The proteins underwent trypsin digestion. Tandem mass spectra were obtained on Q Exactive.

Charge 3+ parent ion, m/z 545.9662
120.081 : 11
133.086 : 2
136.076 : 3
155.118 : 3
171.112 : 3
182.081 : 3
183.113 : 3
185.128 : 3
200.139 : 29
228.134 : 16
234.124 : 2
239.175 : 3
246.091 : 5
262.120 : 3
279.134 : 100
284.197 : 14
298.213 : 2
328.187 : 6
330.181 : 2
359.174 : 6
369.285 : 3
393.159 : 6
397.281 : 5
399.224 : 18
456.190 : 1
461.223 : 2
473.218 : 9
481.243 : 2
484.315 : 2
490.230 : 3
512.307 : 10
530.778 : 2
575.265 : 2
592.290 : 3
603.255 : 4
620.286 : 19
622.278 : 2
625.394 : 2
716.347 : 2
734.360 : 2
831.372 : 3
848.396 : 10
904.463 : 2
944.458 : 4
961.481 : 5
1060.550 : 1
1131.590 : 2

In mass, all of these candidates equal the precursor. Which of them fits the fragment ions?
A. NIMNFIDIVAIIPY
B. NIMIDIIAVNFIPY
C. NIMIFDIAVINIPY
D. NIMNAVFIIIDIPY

Candidate A.

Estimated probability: 99%
Peaks accounted for:
F immonium: 120.081
Y immonium: 136.076
internal VA: 171.112
y1: 182.081
internal AI: 185.128
a2: 200.139
b2: 228.134
internal NF-28: 234.124
internal MN: 246.091
internal NF: 262.120
y2: 279.134
internal IVA: 284.197
internal AII: 298.213
internal DIV: 328.187
b3: 359.174
internal MNF: 393.159
internal IVAI: 397.281
internal DIVA: 399.224
b4-17: 456.190
b4: 473.218
internal NFID: 490.230
a5: 592.290
b5-17: 603.255
b5: 620.286
b6-17: 716.347
b7-17: 831.372
b7: 848.396
b8-17: 944.458
b8: 961.481
b9: 1060.550
b10: 1131.590